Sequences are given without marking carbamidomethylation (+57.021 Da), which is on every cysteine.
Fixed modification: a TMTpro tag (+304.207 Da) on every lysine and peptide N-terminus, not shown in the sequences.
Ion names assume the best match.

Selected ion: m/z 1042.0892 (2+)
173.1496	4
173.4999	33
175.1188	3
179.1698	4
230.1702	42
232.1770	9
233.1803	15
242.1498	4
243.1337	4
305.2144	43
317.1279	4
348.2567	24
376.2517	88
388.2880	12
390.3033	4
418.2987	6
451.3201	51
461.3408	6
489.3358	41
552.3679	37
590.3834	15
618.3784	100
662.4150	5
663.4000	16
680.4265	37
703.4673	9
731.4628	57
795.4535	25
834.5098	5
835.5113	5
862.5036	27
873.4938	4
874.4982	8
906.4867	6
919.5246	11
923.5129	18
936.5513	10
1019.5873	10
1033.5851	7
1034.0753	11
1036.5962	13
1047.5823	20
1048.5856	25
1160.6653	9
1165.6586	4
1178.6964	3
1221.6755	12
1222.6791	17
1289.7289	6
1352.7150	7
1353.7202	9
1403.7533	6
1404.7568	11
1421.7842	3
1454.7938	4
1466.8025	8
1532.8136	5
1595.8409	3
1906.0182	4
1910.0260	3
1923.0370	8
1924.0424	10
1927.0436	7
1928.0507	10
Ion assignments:
- b3, 618.38
- b1, 376.25
- b4, 731.46
- y1, 451.32
- whole tag, 305.21
- b2, 489.34
- y2, 552.37
- y3, 680.43
- b5, 862.50
- b7 isotope, 1048.59
- y4, 795.45
- a1, 348.26
- b7, 1047.58
- y5, 923.51
- y8 isotope, 1222.68
- y3-NH3, 663.40
- a3, 590.38
- y6, 1036.60
- y8, 1221.68
- b6, 919.52
- a7, 1019.59
- y9 isotope, 1353.72
- b8, 1160.67
- a4, 703.47
- precursor-NH3^2+, 1033.59
- y9, 1352.72
- b10, 1403.75
- a2, 461.34
- y5-NH3, 906.49
- y3-H2O, 662.42
- a5 isotope, 835.51
- a5, 834.51
- internal LE, 243.13
- internal MGQ, 317.13
- internal QL, 242.15
Proposed sequence: ALELMGQLQDQTK
Conf.: 0.99
Mods: only the fixed ones | Elemental formula: C78[13C]14H157N19[15N]4O28S | Monoisotopic mass: 2082.1640 Da | Share of listed intensity explained: 75% | Cleavages seen: 12 of 12 | Precursor neutral mass: 2082.164 Da

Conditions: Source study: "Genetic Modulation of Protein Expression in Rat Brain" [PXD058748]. The material is from Rattus norvegicus. Recorded for this sample: material: whole brain. Digestion enzyme: trypsin. Fragment spectra were generated by HCD and measured on Orbitrap Fusion.